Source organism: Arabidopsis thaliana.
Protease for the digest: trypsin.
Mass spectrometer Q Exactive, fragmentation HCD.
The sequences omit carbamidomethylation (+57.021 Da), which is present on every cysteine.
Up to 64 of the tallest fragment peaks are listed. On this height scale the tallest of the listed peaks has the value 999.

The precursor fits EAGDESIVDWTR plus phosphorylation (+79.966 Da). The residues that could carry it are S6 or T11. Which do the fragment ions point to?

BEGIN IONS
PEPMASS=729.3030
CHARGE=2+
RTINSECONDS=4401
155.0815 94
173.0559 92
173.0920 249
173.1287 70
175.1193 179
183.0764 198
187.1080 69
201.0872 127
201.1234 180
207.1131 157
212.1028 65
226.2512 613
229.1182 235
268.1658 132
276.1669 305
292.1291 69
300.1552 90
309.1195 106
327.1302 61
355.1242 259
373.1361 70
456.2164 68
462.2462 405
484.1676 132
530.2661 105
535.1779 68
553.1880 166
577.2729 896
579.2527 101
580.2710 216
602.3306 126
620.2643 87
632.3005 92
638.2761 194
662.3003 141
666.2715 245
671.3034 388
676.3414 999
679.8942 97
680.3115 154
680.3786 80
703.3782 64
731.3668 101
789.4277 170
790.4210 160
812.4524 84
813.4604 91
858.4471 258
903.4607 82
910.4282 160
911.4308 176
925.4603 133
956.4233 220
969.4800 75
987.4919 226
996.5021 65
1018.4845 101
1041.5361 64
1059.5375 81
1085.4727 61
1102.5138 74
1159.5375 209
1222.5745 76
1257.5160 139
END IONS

Localized to S6: EAGDES(ph)IVDWTR. Evidence: y3 at 462.2462, y4 at 577.2729 and y5 at 676.3414. Fits S6. Does not fit T11.

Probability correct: 0.99
Matched peaks: 175.1193 (y1), 276.1669 (y2), 462.2462 (y3), 577.2729 (y4), 676.3414 (y5), 789.4277 (y6), 956.4233 (y7), 1085.4727 (y8), 1257.5160 (y10), 201.0872 (b2), 373.1361 (b4), 858.4471 (y7-H3PO4), 987.4919 (y8-H3PO4), 1102.5138 (y9-H3PO4), 1159.5375 (y10-H3PO4), 580.2710 (y10-H3PO4++), 183.0764 (b2-H2O), 355.1242 (b4-H2O), 484.1676 (b5-H2O), 173.0920 (a2), 680.3115 (precursor-H3PO4++), 173.0559 (int. GD)